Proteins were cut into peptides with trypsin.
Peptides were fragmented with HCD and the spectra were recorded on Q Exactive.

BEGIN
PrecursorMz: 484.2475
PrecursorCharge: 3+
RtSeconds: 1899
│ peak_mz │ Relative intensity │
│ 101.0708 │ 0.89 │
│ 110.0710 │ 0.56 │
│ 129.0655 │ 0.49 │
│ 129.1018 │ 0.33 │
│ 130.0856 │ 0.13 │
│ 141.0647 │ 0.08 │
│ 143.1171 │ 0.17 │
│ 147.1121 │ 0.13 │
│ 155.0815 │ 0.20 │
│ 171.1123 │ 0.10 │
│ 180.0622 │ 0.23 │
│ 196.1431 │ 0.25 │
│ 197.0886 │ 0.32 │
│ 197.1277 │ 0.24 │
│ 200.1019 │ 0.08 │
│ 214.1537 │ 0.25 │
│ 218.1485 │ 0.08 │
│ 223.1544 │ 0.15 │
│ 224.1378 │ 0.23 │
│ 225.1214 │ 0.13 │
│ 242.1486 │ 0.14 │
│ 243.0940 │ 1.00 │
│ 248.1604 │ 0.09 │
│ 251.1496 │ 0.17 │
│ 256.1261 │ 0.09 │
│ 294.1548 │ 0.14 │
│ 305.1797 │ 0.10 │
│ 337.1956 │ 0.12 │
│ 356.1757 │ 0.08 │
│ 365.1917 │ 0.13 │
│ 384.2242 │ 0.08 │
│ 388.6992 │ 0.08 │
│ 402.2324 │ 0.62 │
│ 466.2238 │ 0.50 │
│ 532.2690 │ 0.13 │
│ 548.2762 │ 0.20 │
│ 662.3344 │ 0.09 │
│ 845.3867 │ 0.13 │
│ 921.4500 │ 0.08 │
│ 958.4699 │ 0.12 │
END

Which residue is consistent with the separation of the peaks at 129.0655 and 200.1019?
Observed 71.0364, residue mass 71.0371, matched to alanine (A).

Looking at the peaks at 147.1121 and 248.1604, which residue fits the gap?
Observed 101.0483, residue mass 101.0477, matched to threonine (T).

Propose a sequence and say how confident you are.
GAAGVHIEDQAPGTK (prob. 99%)

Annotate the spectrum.
- 147.1121: y1
- 248.1604: y2
- 305.1797: y3
- 402.2324: y4
- 845.3867: y8
- 958.4699: y9
- 548.2762: y10^2
- 129.0655: b2
- 200.1019: b3
- 129.1018: y1-H2O
- 130.0856: y1-NH3
- 384.2242: y4-H2O
- 101.0708: a2
- 256.1261: int. PGT
- 294.1548: int. GVH
- 365.1917: int. AGVH
- 110.0710: imm(H)

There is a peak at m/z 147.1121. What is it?
Assignment for m/z 147.1121: y1, i.e. the last residue (K), charge 1+.

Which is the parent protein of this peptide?
Isocitrate lyase (DASC09_003340, A0AAV5QE71, Saccharomycopsis crataegensis), residues 194 to 208.